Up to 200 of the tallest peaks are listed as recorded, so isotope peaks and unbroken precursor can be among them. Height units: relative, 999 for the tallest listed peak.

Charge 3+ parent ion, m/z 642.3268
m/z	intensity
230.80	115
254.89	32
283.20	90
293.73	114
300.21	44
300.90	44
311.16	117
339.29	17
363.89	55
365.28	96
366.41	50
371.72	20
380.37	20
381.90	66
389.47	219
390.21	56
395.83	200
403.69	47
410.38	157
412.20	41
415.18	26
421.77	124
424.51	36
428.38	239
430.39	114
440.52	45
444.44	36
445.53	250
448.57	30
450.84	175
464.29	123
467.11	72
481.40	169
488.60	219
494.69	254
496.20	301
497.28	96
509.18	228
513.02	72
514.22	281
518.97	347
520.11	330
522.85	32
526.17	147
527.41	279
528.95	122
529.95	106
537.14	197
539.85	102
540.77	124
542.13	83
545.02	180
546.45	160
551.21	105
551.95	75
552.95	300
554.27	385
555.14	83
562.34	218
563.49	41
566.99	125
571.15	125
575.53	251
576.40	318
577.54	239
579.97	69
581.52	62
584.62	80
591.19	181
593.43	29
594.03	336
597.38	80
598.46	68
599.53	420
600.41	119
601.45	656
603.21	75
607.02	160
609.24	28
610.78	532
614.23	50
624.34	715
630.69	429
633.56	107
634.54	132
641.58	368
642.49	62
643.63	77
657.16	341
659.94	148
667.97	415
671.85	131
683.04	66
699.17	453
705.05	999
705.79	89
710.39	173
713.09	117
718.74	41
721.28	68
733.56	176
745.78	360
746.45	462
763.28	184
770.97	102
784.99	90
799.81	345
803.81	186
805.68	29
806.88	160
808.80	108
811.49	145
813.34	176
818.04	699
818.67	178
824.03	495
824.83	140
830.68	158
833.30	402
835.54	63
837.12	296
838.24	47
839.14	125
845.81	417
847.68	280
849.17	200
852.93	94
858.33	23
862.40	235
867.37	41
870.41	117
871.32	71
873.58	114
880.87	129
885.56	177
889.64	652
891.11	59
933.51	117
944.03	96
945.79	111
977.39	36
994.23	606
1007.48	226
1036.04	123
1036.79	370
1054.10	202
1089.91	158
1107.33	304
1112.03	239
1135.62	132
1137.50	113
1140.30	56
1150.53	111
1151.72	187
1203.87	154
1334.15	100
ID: AYSYHVNNSALNM(+15.99)LALK
Reliability: 0.99
Chemical formula: C85H133N23O26S
Calculated mass: 1923.9513 Da
Precursor mass error: +3.8 ppm
Bond coverage: 8 of 16
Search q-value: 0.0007
Source protein: Glycosyltransferase involved in cell wall biosynthesis (C8U37_10238, A0A2T5IQ25)
Protein's organism: Trichococcus patagoniensis
Measured neutral mass: 1923.959 Da
Peak annotations: 591.19 [y5]; 705.05 [y6]; 488.60 [y9^2]; 845.81 [y15^2]; 721.28 [b6]; 518.97 [b9^2]; 1107.33 [b10]; 554.27 [b10^2]; 610.78 [b11^2]; 667.97 [b12^2]; 833.30 [b15^2]; 467.11 [b4-H2O]; 889.64 [y8 or b16^2]

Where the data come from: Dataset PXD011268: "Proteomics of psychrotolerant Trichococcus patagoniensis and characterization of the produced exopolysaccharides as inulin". Sample: Trichococcus patagoniensis. The sample: strain: DSM 18806T; material: cells; treatment: growth at 30 °C; extract: French press lysate, in-gel tryptic digest; fraction: gel slice c. The peptides result from digestion with trypsin. Peptides were fragmented with CID and the spectra were recorded on LTQ Orbitrap. Fragments were measured at unit resolution, so match them within 0.5 m/z.